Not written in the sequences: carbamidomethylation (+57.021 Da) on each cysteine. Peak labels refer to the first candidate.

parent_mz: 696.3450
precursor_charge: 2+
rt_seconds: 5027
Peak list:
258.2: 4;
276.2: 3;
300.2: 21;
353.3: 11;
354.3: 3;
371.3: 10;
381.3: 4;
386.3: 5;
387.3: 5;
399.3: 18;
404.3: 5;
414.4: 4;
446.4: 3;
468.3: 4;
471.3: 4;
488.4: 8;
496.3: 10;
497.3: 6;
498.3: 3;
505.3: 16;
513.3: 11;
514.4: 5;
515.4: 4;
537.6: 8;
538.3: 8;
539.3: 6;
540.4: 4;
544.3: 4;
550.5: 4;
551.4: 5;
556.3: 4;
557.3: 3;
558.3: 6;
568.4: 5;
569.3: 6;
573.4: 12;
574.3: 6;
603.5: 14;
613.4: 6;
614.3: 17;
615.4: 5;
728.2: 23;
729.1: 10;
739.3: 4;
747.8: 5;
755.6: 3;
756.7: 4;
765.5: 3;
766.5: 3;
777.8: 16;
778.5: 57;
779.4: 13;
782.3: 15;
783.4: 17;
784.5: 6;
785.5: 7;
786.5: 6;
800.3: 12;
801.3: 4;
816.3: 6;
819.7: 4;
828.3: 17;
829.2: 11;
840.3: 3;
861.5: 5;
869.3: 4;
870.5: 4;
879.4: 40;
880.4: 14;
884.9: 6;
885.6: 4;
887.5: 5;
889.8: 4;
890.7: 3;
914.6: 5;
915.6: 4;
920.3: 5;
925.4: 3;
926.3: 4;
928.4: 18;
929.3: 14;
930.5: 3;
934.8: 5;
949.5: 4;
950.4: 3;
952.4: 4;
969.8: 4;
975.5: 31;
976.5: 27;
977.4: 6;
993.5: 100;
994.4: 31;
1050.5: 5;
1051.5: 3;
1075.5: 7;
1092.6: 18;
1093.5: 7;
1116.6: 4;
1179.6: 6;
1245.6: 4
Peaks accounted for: 276.2: y2, 404.3: y3, 505.3: y4, 778.5: y6, 879.4: y7, 993.5: y8, 1092.6: y9, 603.5: y10(2+), 300.2: b3, 399.3: b4, 513.3: b5, 614.3: b6, 800.3: b7, 887.5: b8, 1116.6: b10, 1245.6: b11, 258.2: y2-H2O, 386.3: y3-H2O, 861.5: y7-H2O, 975.5: y8-H2O, 1075.5: y9-NH3, 381.3: b4-H2O, 496.3: b5-NH3, 783.4: b7-NH3, 870.5: b8-NH3, 371.3: a4, 514.4: b5 iso1, 615.4: b6 iso1, 779.4: y6 iso1, 784.5: b7-NH3 iso1, 801.3: b7 iso1, 880.4: y7 iso1, 994.4: y8 iso1, 1093.5: y9 iso1
Matches:
* ADLVNTWSTQEK: 99%
PTMs: none
Mass error: +1.9 ppm
Intensity explained: 55%
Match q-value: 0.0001
Species: Bdellovibrio bacteriovorus
Precursor neutral mass: 1390.675 Da
Stretches of unproven order: A1-D2

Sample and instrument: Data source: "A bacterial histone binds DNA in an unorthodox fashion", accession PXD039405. Protein digestion was performed with trypsin. The fragments were produced by CID. Expect fragment mass errors of up to 0.5 m/z.